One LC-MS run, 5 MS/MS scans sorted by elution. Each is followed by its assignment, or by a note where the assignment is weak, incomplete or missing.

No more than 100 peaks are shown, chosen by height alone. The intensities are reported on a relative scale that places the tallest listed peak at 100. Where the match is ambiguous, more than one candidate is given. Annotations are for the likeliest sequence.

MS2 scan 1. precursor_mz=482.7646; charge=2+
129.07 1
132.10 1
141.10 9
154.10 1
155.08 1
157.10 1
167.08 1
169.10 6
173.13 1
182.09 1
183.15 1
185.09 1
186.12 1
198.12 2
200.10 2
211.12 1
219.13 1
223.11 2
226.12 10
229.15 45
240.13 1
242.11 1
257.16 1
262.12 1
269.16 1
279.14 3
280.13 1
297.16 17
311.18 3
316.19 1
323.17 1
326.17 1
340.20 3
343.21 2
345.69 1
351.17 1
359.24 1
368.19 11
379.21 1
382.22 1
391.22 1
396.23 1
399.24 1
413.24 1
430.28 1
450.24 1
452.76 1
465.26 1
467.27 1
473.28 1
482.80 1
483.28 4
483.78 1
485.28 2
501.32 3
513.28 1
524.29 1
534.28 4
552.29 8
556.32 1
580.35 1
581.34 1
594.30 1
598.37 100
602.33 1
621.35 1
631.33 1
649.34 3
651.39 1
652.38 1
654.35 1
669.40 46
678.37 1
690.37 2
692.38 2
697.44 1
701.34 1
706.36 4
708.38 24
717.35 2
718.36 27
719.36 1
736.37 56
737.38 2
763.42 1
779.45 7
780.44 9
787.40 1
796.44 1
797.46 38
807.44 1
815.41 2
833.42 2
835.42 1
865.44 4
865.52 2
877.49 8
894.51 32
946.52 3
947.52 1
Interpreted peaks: 132.10 = y1, 155.08 = b2, 229.15 = y2, 242.11 = b3, 311.18 = internal RPG, 316.19 = y3, 413.24 = y4, 524.29 = a6, 534.28 = b6-18, 552.29 = b6, 621.35 = a7, 631.33 = b7-18, 649.34 = b7, 708.38 = a8, 718.36 = b8-18, 719.36 = b8-18+i, 736.37 = b8, 737.38 = b8+i, 815.41 = b9-18, 833.42 = b9
Peptide call: GPSRPGPSPL, 0.85

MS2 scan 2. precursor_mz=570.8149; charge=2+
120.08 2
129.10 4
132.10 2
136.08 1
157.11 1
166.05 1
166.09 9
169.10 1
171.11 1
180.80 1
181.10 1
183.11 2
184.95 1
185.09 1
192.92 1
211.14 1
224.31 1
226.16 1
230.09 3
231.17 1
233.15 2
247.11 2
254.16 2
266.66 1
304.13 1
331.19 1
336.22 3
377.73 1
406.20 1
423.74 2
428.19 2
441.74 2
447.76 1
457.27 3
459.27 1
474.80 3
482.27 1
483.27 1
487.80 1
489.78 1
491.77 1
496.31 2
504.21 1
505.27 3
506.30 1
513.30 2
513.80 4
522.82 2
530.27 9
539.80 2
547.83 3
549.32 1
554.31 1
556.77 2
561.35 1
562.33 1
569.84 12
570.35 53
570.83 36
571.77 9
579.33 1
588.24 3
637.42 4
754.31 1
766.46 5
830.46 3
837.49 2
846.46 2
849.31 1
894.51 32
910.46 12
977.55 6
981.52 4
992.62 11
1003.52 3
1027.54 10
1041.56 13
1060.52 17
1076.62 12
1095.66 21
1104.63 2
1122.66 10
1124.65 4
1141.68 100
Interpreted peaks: 132.10 = y1, 183.11 = b2-64, 231.17 = y2, 247.11 = b2, 304.13 = b3, 447.76 = y8^2, 504.21 = b5, 505.27 = b9^2, 637.42 = y5, 766.46 = y6, 837.49 = y7, 846.46 = b8-64, 894.51 = y8, 910.46 = b8, 977.55 = y9-64, 1041.56 = y9
Peptide call: VM[Oxidation]GAELRHVL, 0.50 / VM[Oxidation]GAEIRHVL, 0.50
Mass alone cannot separate the I and L versions.

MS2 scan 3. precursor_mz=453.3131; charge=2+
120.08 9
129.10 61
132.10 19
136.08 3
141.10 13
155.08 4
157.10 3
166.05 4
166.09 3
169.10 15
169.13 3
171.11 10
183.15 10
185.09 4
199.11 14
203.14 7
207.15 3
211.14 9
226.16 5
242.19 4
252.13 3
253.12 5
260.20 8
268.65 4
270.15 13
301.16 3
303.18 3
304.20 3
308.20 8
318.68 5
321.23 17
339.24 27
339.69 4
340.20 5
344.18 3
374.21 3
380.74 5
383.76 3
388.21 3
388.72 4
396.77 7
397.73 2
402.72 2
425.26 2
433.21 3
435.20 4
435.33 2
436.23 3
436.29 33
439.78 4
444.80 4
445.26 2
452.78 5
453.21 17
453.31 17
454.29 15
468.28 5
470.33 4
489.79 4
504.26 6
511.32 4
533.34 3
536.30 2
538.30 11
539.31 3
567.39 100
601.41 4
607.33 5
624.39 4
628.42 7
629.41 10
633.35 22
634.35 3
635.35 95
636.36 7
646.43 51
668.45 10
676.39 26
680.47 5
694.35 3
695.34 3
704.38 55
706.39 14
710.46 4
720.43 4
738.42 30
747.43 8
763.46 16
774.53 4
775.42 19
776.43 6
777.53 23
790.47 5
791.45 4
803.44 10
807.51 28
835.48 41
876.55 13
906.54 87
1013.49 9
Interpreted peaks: 132.10 = y1, 226.16 = b2, 242.19 = y2-18, 260.20 = y2, 308.20 = internal PLP, 321.23 = b3-18, 339.24 = b3, 436.29 = b4, 444.80 = parent-17^2, 470.33 = y4, 533.34 = b5, 567.39 = y5, 628.42 = b6-18, 629.41 = b6-17, 646.43 = b6, 680.47 = y6, 774.53 = b7, 777.53 = y7
Peptide call: KPLPPLKL, 0.70

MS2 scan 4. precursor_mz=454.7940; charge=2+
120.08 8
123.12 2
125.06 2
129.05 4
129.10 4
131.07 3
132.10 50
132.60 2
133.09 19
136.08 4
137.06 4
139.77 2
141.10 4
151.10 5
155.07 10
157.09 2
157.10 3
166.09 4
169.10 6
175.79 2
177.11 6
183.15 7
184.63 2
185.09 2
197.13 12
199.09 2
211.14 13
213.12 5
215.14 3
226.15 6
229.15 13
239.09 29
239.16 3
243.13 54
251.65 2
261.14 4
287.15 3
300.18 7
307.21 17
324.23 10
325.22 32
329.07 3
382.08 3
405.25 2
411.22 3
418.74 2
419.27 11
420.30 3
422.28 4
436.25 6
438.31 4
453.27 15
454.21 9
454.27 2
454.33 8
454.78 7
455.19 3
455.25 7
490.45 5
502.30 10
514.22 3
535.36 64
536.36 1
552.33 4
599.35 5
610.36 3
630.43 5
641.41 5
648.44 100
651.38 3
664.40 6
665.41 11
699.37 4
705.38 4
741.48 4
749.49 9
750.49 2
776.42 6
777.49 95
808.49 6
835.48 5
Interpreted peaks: 132.10 = y1, 183.15 = internal PL-28, 197.13 = internal PV, 211.14 = internal PL, 226.15 = b2, 243.13 = y2-18, 261.14 = y2, 307.21 = b3-18, 324.23 = internal PLL, 325.22 = b3, 405.25 = b4-17, 422.28 = b4, 453.27 = internal PLLE, 454.27 = internal PLLE+i, 535.36 = b5, 648.44 = b6, 749.49 = a7, 750.49 = a7+i, 777.49 = b7
Peptide call: KPVPLLEL, 0.95

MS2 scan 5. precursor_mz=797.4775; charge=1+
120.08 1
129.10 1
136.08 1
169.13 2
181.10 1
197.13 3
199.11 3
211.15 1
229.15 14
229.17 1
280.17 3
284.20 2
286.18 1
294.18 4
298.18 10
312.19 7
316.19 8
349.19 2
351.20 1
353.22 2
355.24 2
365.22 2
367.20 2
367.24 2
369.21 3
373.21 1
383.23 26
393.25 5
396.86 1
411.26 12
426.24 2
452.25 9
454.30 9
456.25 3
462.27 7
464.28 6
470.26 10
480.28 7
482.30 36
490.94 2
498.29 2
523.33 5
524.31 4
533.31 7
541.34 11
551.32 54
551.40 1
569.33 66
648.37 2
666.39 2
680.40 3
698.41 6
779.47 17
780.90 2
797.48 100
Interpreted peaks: 169.13 = a2, 181.10 = internal PT-18, 197.13 = b2, 199.11 = internal PT, 211.15 = y2-18, 229.15 = y2, 286.18 = internal TLA, 294.18 = internal PTL-18, 298.18 = b3, 312.19 = internal PTL, 316.19 = y3, 369.21 = y4-18, 373.21 = internal TLAS, 383.23 = internal PTLA, 393.25 = b4-18, 411.26 = b4, 454.30 = a5, 464.28 = b5-18, 470.26 = internal PTLAS, 482.30 = b5, 541.34 = a6, 551.32 = b6-18, 569.33 = b6, 648.37 = b7-18, 666.39 = b7, 680.40 = y7-18, 698.41 = y7, 779.47 = parent-18, 797.48 = parent
Peptide call: VPTLASPL, 0.98

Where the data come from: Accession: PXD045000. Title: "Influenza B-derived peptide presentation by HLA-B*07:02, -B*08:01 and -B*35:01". Sample origin: Homo sapiens. Sample details: strain: C1R.B*07:02; material: B-lymphoblastoid cells; genotype: transfected with HLA-B*07:02; treatment: uninfected; extract: HLA class I peptides immunopurified with W6/32 antibody; fraction: pool 9. Enzyme: none (no digestion step). MS/MS acquired on Q Exactive.